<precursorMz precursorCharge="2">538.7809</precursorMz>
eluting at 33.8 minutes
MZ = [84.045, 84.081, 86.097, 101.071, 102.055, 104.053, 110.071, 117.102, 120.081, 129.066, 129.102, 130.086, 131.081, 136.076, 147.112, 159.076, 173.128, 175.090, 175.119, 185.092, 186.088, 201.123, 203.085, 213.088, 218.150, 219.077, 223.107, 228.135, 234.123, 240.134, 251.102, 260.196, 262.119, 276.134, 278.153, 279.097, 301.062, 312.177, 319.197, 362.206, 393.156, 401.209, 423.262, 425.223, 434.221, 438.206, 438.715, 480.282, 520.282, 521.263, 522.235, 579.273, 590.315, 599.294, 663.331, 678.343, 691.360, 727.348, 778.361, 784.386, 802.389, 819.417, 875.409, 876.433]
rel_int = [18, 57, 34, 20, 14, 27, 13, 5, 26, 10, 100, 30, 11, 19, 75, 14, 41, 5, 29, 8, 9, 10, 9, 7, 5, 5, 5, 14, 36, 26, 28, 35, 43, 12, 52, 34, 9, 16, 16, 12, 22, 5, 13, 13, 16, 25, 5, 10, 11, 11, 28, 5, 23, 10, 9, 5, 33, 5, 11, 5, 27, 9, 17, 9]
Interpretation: GTVQTGVDTAK
Estimated probability: 99%
Elemental formula: C44H77N13O18
Mass error: -3.4 ppm
Explained intensity: 39%
Marked peaks:
mz,ion
129.102,y(1)-H2O
147.112,y(1)
84.081,imm K-NH3
691.360,y(7)
130.086,y(1)-NH3
802.389,y(8)-NH3
240.134,b(3)-H2O
590.315,y(6)
101.071,imm Q
84.045,imm Q-NH3
434.221,y(4)
319.197,y(3)
159.076,b(2)
131.081,a(2)
201.123,y(2)-NH3
819.417,y(8)
218.150,y(2)
401.209,y(8)-H2O²⁺

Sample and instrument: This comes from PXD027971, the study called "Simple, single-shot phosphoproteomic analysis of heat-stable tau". Organisms in this study: Macaca mulatta and Rattus norvegicus. The sample: material: dorsolateral prefrontal cortex; time: 25.3 years of age; age group: aged; extract: heat-stable fraction, total lysate (unenriched). For digestion, trypsin was used. Instrument | Q Exactive.